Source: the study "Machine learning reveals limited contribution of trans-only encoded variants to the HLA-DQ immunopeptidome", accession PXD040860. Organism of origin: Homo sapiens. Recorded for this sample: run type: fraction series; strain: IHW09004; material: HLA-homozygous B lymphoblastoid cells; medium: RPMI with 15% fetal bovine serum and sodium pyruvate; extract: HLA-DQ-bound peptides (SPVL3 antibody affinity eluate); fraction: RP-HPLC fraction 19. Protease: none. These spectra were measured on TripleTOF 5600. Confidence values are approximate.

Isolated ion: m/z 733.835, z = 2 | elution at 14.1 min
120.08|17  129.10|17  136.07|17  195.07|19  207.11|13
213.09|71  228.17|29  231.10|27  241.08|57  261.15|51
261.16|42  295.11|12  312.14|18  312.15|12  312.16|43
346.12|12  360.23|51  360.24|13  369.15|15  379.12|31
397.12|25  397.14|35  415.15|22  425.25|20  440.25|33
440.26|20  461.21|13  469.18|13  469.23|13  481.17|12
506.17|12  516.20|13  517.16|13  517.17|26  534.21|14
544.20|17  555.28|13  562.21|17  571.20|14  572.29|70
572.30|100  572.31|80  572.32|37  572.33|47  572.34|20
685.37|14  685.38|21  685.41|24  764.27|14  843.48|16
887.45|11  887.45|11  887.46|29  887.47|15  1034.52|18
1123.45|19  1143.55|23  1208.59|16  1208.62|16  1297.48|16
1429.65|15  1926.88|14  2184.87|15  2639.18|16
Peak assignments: 261.16 y2 +KN | 360.23 y3 +V | 572.30 y5 +PD | 685.38 y6 +I | 887.45 y8 +SD | 1034.52 y9 +F | 1208.59 y11 +SS | 346.12 b3 +EES | 555.28 y5-NH3 | 241.08 b2-H2O | 415.15 b4-H2O | 562.21 b5-H2O | 764.27 b7-H2O | 231.10 a2 | 312.16 internal PDV | 440.26 internal PDVK | 120.08 immonium F
Suggested sequence: EESSFSDIPDVKN (prob. 99%)
Mods: none | Elemental formula: C62H95N15O26 | Backbone bonds with an ion: 8 of 12 | Source protein: Volume-regulated anion channel subunit LRRC8D (LRRC8D, Q7L1W4) | Position in protein: 402-414 | Organism: Homo sapiens | Measured neutral mass: 1465.655 Da | Residues the ladder does not order: S6-D7, P9-D10, K12-N13